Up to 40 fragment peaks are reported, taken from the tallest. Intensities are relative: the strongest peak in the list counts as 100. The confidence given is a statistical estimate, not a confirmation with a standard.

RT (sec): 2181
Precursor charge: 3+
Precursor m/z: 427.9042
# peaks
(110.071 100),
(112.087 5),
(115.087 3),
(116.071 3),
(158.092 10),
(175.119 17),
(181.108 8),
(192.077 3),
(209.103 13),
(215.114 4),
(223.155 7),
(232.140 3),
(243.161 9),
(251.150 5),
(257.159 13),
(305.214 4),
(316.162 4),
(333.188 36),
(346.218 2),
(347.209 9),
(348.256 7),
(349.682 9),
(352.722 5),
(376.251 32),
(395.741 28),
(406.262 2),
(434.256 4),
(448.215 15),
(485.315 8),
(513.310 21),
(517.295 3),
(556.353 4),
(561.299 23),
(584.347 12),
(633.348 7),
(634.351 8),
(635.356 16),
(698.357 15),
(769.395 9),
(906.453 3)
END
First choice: (+304.21)-AHAHLDTGR
Confidence: 0.99
Competing matches: n/a
Modified residues: a TMTpro tag on the N-terminus
Formula: C48[13C]7H89N17[15N]2O16
Share of listed intensity explained: 79%
Bond coverage: 8 of 8
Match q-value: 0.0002
Species: Homo sapiens
Order not fixed by the main ion series: none
Annotated peaks: y1 = 175.12 | y2 = 232.14 | y3 = 333.19 | y4 = 448.22 | y5 = 561.30 | y6 = 698.36 | y6 2+ = 349.68 | y7 = 769.40 | y8 = 906.45 | b1 = 376.25 | b2 = 513.31 | b2 2+ = 257.16 | b3 = 584.35 | y1-NH3 = 158.09 | y2-NH3 = 215.11 | y3-NH3 = 316.16 | a1 = 348.26 | a2 = 485.32 | a3 = 556.35 | internal HA-CO = 181.11 | internal HA = 209.10 | internal HL-CO = 223.16 | internal HL = 251.15 | imm H = 110.07 | imm R-NH3 = 112.09 | tag ion = 305.21

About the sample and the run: Origin (species): Homo sapiens. Digestion protease: trypsin. Acquired on Orbitrap Exploris 480 with HCD.